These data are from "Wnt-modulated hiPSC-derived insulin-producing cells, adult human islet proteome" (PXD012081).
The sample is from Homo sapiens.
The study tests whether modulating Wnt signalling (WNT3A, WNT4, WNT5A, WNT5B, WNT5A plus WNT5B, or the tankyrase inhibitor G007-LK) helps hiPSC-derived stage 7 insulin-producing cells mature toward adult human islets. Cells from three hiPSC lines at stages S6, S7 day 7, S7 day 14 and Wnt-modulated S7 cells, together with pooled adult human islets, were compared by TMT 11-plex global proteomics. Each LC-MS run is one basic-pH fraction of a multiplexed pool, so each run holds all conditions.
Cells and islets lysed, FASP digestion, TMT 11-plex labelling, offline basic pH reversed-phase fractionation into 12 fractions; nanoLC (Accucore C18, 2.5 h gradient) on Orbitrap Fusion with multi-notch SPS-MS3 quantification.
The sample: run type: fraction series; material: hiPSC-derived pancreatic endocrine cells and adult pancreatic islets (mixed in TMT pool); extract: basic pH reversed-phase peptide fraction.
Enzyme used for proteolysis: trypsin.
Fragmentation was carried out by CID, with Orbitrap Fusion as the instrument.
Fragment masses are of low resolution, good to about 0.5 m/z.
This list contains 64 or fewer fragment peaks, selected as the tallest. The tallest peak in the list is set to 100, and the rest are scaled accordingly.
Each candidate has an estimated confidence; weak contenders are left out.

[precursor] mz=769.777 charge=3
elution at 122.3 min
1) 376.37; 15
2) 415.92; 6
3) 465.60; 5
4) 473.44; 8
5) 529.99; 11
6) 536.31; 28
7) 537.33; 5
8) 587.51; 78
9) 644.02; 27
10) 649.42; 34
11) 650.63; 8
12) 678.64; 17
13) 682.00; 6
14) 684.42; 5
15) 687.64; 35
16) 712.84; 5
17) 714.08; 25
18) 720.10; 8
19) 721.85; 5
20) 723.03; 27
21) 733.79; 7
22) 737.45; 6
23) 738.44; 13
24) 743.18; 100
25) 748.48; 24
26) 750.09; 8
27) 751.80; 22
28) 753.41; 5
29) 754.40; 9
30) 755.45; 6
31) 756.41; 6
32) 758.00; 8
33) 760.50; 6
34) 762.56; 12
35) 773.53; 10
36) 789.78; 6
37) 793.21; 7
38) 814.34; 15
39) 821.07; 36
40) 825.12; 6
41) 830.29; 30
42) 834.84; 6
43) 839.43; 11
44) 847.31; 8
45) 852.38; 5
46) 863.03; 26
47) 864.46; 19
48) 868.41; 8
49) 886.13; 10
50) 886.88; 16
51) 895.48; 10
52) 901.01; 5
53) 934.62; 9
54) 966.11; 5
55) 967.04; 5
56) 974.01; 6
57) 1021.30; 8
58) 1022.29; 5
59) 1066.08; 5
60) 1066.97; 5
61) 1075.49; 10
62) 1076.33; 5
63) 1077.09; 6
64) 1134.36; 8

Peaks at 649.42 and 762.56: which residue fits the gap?
Gap of 113.14 observed, consistent with residue mass 113.08 for leucine or isoleucine (L/I).

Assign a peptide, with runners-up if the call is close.
(tmt)-NK(tmt)EVEDLSATLLC(cam)K(tmt)
Certainty: 0.99
Close rivals: none in contention

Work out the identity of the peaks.
376.37 = y1; 536.31 = y2; 649.42 = y3; 762.56 = y4; 934.62 = y6; 415.92 = b3++; 529.99 = b5++; 587.51 = b6++; 644.02 = b7++; 687.64 = b8++; 723.03 = b9++; 773.53 = b10++; 830.29 = b11++; 886.88 = b12++; 684.42 = b2-NH3; 678.64 = b8-H2O++; 714.08 = b9-H2O++; 821.07 = b11-H2O++; 537.33 = y2 13C

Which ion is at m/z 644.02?
The peak at m/z 644.02 comes from b7++, that is, the first 7 residues (NKEVEDL), charge 2+.

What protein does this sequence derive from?
Myomegalin (PDE4DIP, Q5VU43), residues 591 to 604.